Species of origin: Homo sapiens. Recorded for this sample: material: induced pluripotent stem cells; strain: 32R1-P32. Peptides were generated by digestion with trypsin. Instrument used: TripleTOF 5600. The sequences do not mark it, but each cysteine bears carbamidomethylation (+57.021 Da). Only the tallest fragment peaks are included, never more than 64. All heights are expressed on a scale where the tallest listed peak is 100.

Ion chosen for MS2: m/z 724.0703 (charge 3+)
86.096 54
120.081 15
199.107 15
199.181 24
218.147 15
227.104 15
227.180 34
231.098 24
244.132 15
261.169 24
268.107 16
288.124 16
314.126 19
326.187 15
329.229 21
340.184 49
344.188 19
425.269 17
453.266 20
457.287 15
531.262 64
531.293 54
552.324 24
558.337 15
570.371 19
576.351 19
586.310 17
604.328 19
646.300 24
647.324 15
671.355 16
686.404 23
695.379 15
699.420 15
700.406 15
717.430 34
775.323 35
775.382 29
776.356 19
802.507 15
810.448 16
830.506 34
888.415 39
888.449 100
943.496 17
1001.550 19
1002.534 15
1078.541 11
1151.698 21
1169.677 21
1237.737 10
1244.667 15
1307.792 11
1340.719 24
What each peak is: 218.147 y2 +AK, 646.300 y6, 888.415 y8 +LE, 1340.719 y12, 717.430 b6, 830.506 b7 +I, 1169.677 b10 +PEL, 570.371 b5-H2O, 699.420 b6-H2O, 199.181 a2, 802.507 a7, 340.184 int EIP, 453.266 int IPEL, 86.096 Imm-L/I, 120.081 Imm-F
Call: LLFITEIPELILEDPSEAK
Est. probability: 90%
PTMs: none; Chemical formula: C101H164N20O32; Share of listed intensity explained: 31%; Protein: Nonsense-mediated mRNA decay factor SMG7 (SMG7, Q92540); Neutral mass: 2169.189 Da; Order taken from the database: L1-E6, P8-L10, L12-E13, D14-E17, A18-K19